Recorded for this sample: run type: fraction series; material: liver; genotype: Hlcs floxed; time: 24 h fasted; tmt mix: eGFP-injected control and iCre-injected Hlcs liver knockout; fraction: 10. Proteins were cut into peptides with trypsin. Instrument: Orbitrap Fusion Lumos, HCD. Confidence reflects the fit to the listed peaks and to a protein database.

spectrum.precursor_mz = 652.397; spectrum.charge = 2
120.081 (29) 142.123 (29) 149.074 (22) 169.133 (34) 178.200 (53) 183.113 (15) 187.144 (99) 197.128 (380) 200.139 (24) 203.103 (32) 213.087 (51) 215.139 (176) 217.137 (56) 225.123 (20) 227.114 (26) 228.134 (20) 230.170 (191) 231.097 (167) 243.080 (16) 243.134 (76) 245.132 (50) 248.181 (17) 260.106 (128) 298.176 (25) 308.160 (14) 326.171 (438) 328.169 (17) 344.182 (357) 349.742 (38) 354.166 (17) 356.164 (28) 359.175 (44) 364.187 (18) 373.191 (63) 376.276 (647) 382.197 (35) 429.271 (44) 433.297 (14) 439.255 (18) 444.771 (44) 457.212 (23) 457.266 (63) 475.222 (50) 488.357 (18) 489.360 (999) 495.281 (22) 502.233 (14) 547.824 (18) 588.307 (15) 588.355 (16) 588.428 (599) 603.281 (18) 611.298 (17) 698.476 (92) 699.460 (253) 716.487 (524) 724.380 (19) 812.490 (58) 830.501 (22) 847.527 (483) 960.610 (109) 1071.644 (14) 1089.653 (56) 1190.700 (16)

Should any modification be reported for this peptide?
Yes; a TMT 6/10/11-plex tag on K9.

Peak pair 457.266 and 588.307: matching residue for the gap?
Gap: 131.041 | Match: methionine (M) | Residue mass: 131.040

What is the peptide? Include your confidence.
1. ITELMQVLK(tmt): very strong, 99%

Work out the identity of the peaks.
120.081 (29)[?] 142.123 (29)[?] 149.074 (22)[?] 169.133 (34)[?] 178.200 (53)[?] 183.113 (15)[?] 187.144 (99)[a2] 197.128 (380)[b2-H2O] 200.139 (24)[internal QV-CO] 203.103 (32)[internal TE-CO] 213.087 (51)[internal TE-H2O] 215.139 (176)[b2] 217.137 (56)[internal LM-CO] 225.123 (20)[internal EL-H2O] 227.114 (26)[?] 228.134 (20)[internal QV] 230.170 (191)[cleaved tag] 231.097 (167)[internal TE] 243.080 (16)[?] 243.134 (76)[internal EL] 245.132 (50)[internal LM] 248.181 (17)[?] 260.106 (128)[internal MQ] 298.176 (25)[?] 308.160 (14)[?] 326.171 (438)[b3-H2O] 328.169 (17)[?] 344.182 (357)[b3] 349.742 (38)[?] 354.166 (17)[?] 356.164 (28)[?] 359.175 (44)[internal MQV] 364.187 (18)[?] 373.191 (63)[internal LMQ] 376.276 (647)[y1] 382.197 (35)[?] 429.271 (44)[a4] 433.297 (14)[?] 439.255 (18)[b4-H2O] 444.771 (44)[?] 457.212 (23)[?] 457.266 (63)[b4] 475.222 (50)[internal TELM] 488.357 (18)[?] 489.360 (999)[y2] 495.281 (22)[?] 502.233 (14)[internal ELMQ] 547.824 (18)[?] 588.307 (15)[b5] 588.355 (16)[?] 588.428 (599)[y3] 603.281 (18)[?] 611.298 (17)[?] 698.476 (92)[y4-H2O] 699.460 (253)[y4-NH3] 716.487 (524)[y4] 724.380 (19)[?] 812.490 (58)[?] 830.501 (22)[y5-NH3] 847.527 (483)[y5] 960.610 (109)[y6] 1071.644 (14)[y7-H2O] 1089.653 (56)[y7] 1190.700 (16)[y8]

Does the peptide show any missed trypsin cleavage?
The peptide contains none.

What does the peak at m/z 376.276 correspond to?
It is y1 at m/z 376.276: the last residue (K), charge 1+.

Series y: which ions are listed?
y1, y2, y3, y4, y5, y6, y7 and y8.

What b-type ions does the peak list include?
b2, b3, b4 and b5.